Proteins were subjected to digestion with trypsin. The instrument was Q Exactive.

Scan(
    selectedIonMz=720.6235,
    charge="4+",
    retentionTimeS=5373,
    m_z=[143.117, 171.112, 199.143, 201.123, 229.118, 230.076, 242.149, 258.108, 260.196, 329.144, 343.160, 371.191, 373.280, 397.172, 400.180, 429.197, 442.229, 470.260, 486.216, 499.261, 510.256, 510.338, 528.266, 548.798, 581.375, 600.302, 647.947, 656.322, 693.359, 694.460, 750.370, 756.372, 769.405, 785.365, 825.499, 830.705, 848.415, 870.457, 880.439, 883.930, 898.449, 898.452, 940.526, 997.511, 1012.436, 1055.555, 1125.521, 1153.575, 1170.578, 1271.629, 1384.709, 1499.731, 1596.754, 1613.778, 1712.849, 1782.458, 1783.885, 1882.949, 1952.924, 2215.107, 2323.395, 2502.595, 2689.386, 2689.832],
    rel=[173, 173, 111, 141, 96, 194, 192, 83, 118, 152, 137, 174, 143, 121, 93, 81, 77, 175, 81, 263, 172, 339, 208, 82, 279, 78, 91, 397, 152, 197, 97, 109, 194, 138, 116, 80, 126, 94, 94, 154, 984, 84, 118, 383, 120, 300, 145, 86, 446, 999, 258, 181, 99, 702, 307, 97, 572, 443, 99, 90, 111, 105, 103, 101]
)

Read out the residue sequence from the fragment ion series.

Since the precursor at m/z 720.6235 has charge 4+, its neutral mass is 2878.465 Da.

Stepping through the y ions from the C-terminus, beginning from water plus a proton (19.018):
y2 260.196: +241.178 = a gap, perhaps K + L/I
y3 373.280: +113.084 = L/I
y4 510.338: +137.058 = H
y5 581.375: +71.037 = A
y6 694.460: +113.085 = L/I
y7 825.499: +131.039 = M
y8 940.526: +115.027 = D
y9 1055.555: +115.029 = D
y10 1170.578: +115.023 = D
y11 1271.629: +101.051 = T
y12 1384.709: +113.080 = L/I
y13 1499.731: +115.022 = D
y14 1613.778: +114.047 = N
y15 1712.849: +99.071 = V
y16 1783.885: +71.036 = A
y17 1882.949: +99.064 = V
From the end of the y ladder to the whole peptide (MH+): 996.52 = residues not identified by this step

b ions in order from the N-terminus, measured from a proton (1.007):
b2 242.149: +241.142 = a gap, perhaps L/I + Q
b3 371.191: +129.042 = E
b4 470.260: +99.069 = V
b 656.322: +186.062 = a gap, perhaps W, or A + D, or E + G
b 769.405: +113.083 = L/I
b 898.452: +129.047 = E
b 997.511: +99.059 = V

Together the steps give <241.142>EV<186.062>LEVVAVNDLTDDDMLAHL<241.178>, with each open stretch written as its mass. L is written for L/I.

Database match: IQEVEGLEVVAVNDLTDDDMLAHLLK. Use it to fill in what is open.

241.142: IQ, 241.143 by calculation
186.062: EG, 186.064 by calculation
241.178: LK, 241.179 by calculation
Its calculated mass is 2878.463 Da, and the precursor gives 2878.465.

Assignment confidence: high, 99%
Peak identities: 1271.63 y11; 1613.78 y14; 1783.89 y16; 1170.58 y10; 1882.95 y17; 656.32 b6; 997.51 b9; 510.34 y4; 1712.85 y15; 1055.56 y9; 581.38 y5; 1384.71 y12; 694.46 y6; 230.08 internal-ND; 769.41 b7; 242.15 b2; 1499.73 y13; 470.26 b4; 371.19 b3; 143.12 internal-GL-CO; 171.11 internal-GL; 883.93 y16-NH3²⁺; 329.14 internal-VND; 373.28 y3; 201.12 internal-EV-CO; 343.16 internal-NDL; 848.42 y15-NH3²⁺; 940.53 y8; 260.20 y2; 825.50 y7; 199.14 internal-VV; 1596.75 y14-NH3; 750.37 y13²⁺; 229.12 internal-EV; 870.46 a8; 880.44 b8-H2O; 400.18 internal-AVND; 898.45 b8; 258.11 internal-QE; 486.22 internal-QEVE; 429.20 internal-EGLE; 442.23 internal-VNDL